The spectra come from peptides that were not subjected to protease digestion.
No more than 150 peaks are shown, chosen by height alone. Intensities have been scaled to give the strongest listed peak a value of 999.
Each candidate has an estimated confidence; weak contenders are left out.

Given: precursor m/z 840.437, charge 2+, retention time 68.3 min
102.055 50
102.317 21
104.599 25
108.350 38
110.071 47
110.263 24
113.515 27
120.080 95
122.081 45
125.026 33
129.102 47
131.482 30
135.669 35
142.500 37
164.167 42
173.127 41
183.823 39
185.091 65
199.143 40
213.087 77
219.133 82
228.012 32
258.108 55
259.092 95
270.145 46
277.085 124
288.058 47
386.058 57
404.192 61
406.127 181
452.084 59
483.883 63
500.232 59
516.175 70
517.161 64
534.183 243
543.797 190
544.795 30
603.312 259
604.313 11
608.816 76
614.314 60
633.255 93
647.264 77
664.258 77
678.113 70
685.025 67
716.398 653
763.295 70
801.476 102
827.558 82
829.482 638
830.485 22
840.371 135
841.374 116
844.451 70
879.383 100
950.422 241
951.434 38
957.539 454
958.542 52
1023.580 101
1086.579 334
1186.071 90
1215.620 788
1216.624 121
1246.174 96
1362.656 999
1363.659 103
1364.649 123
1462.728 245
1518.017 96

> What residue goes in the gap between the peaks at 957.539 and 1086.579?
The gap equals 129.040 and corresponds to glutamate (E), which has a residue mass of 129.043.

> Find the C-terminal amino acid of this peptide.
Threonine (T)

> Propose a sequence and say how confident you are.
* LPQTYIIQEEM(ox)VVT (firm)

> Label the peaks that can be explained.
102.06 y1-H2O
199.14 int VV
219.13 y2
258.11 int QE
259.09 int EE
277.09 int EM(ox)
406.13 int EEM(ox)
500.23 int IQEE
534.18 int QEEM(ox)
603.31 b5
604.31 b5 isotope
716.40 b6
829.48 b7
830.49 b7 isotope
957.54 b8
958.54 b8 isotope
1086.58 b9
1215.62 b10
1216.62 b10 isotope
1362.66 b11
1363.66 b11 isotope

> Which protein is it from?
Integral membrane protein 2C (ITM2C, A2VDN0), residues 196 to 209.

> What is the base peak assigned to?
m/z 1362.656 represents b11, namely the first 11 residues (LPQTYIIQEEM), charge 1+.